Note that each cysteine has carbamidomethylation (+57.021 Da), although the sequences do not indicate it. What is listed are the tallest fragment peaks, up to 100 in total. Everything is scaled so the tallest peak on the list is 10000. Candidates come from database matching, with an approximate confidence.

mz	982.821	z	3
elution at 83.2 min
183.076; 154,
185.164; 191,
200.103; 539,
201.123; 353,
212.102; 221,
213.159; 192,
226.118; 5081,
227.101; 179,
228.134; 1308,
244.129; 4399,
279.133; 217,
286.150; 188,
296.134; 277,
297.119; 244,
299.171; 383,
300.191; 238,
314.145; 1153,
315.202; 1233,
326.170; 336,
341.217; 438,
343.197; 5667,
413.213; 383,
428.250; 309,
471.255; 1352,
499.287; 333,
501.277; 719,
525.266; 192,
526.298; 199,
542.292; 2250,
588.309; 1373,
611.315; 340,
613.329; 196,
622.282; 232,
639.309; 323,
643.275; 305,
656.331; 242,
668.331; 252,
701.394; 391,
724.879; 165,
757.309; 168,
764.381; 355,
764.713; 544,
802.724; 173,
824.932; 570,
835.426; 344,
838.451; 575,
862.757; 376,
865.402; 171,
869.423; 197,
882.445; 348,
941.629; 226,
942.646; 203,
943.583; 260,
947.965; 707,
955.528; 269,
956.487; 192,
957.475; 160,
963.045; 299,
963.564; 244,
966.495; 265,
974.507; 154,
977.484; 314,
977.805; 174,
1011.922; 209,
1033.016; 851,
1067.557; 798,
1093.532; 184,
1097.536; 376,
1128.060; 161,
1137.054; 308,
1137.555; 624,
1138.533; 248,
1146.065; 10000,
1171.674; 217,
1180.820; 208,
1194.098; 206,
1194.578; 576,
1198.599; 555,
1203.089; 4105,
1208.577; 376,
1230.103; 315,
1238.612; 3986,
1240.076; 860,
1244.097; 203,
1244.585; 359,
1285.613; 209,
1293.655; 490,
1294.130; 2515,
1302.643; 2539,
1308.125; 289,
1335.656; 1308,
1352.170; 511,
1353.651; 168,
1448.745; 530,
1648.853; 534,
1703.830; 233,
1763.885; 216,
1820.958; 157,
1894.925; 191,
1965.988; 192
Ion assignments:
LV-CO internal 185.164
QA internal 200.103
SI internal 201.123
NP internal 212.102
LV internal 213.159
b2-H2O+ 226.118
PE internal 227.101
VQ internal 228.134
b2+ 244.129
y2-NH3+ 286.150
VQA internal 299.171
QAN internal 314.145
a3+ 315.202
PEV internal 326.170
LVQ internal 341.217
b3+ 343.197
VQAN internal 413.213
b4+ 471.255
y4+ 501.277
b5-NH3+ 525.266
b5+ 542.292
y5+ 588.309
b6-NH3+ 639.309
PEVAMD internal 643.275
b6+ 656.331
y11++ 668.331
y6+ 701.394
y12++ 724.879
y14++ 824.932
y7+ 838.451
b8-NH3+ 865.402
y16++ 947.965
y18++ 1033.016
y9+ 1067.557
y19++ 1097.536
y20-H2O++ 1137.054
y20-NH3++ 1137.555
y20++ 1146.065
y21-NH3++ 1194.578
y10+ 1198.599
y21++ 1203.089
y22-NH3++ 1230.103
y22++ 1238.612
y23-NH3++ 1294.130
y23++ 1302.643
y11+ 1335.656
y24++ 1352.170
y12+ 1448.745
y14+ 1648.853
y15+ 1763.885
y16+ 1894.925
Best hit: (+43.01)-SLVQANPEVAMDSIIHMTQHISPTQR, near certain, 99%
Mods: carbamylation on the N-terminus
Molecular formula: C124H204N38O41S2
Explained intensity: 83%
Bonds covered: 18 of 25
Protein: Acetyl-CoA carboxylase 1 (ACACA, Q13085)
Stretches of unproven order: S1-L2, V9-A10, S13-I14, T18-Q19, P23-R26

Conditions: Sample organism: Homo sapiens. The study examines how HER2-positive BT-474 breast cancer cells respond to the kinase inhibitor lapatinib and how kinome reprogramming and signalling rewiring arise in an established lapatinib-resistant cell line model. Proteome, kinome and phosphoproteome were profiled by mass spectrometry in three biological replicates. Proteins were proteolysed with trypsin. Fragmentation was done with HCD.